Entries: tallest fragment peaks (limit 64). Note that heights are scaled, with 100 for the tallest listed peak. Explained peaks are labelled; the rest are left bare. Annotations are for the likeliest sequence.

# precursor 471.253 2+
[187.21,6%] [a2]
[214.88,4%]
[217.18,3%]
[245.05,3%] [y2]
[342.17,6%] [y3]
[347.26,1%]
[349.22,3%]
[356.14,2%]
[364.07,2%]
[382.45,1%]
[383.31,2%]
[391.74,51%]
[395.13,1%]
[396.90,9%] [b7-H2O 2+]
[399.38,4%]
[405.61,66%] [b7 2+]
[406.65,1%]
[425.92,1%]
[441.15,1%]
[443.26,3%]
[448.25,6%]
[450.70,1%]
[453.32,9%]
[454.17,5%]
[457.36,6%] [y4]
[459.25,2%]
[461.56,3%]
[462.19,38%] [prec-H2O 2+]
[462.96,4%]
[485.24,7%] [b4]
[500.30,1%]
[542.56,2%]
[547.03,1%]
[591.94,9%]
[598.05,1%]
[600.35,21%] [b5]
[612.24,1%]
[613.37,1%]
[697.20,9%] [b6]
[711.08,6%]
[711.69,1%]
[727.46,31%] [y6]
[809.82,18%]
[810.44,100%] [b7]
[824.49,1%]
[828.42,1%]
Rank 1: DVNRDPLI
Estimated confidence: 99%
Could also be: none found
PTMs: none
Molecular formula: C40H68N12O14
Calculated mass: 940.4978 Da
Share of listed intensity explained: 66%
Bond coverage: 5 of 7
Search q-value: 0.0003
From protein: Probable (S)-ureidoglycine aminohydrolase (UGLYAH, Q7F1K9)
Taxon: Oryza sativa
Order taken from the database: D1-V2, N3-R4

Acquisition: Taxon: Oryza sativa. Experimental condition: material: undifferentiated cultured cells; extract: tryptic digest; fraction: IEF fraction 1. The digesting enzyme was trypsin. Source instrument: LTQ Orbitrap. Fragments were measured at unit resolution, so match them within 0.5 m/z.